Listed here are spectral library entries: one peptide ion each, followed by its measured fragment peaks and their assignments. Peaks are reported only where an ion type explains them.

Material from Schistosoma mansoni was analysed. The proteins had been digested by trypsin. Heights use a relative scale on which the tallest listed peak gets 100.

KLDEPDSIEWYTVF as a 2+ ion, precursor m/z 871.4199
120.079 37 F immonium
136.076 67 Y immonium
159.091 70 W immonium
166.086 10 y_1
173.129 37 SI-CO internal
183.113 6 SI-H2O internal
201.123 25 SI internal
213.087 12 PD internal
215.139 8 IE-CO internal
229.117 7 LD internal
243.132 7 IE internal
247.107 16 YT-H2O internal
265.118 10 YT internal
265.153 12 y_2
300.120 9 PDS internal
316.127 6 EW internal
339.202 19 b_3-H2O
468.247 24 b_4-H2O
486.258 14 b_4
542.246 18 PDSIE internal
698.328 10 b_6
728.325 10 PDSIEW internal
767.356 8 b_7-H2O
785.364 12 b_7
880.445 16 b_8-H2O
898.455 28 b_8
1009.482 8 b_9-H2O
1027.492 100 b_9
1195.566 7 b_10-H2O
1213.577 21 b_10
1459.678 8 b_12-H2O
ID confidence: confident

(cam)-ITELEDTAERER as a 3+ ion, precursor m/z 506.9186
112.087 4 R-NH3 immonium
143.118 100 a_1
175.119 16 y_1
203.103 6 TE-CO internal
213.087 1 TE-H2O internal
215.139 8 EL-CO internal
225.124 2 EL-H2O internal
231.098 13 TE internal
243.134 4 EL internal
244.166 7 a_2
245.077 1 ED internal
254.150 3 b_2-H2O
272.160 2 b_2
304.162 3 y_2
383.193 2 b_3-H2O
460.263 4 y_3
572.281 4 y_4-NH3
624.299 2 y_10(2+)
744.364 3 y_6-NH3
761.393 7 y_6
876.414 2 y_7
988.432 7 y_8-NH3
1101.515 2 y_9-NH3
1348.638 9 y_11
ID confidence: fairly confident

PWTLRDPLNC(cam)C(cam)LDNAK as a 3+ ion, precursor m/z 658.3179
147.113 53 y_1
159.092 50 W immonium
187.144 13 TL-CO internal
200.139 11 y_2-H2O
201.123 10 y_2-NH3
215.139 12 TL internal
218.149 31 y_2
256.144 100 a_2
284.139 62 b_2
315.166 17 y_3-NH3
332.193 50 y_3
371.240 6 TLR internal
447.220 35 y_4
486.268 40 TLRD internal
549.180 7 C(cam)C(cam)LD internal
560.304 22 y_5
720.334 21 y_6
769.397 27 b_6
866.459 8 b_7
880.364 41 y_7
951.536 7 a_8
979.530 20 b_8
994.405 43 y_8
1093.579 6 b_9
1204.537 44 y_10
ID confidence: confident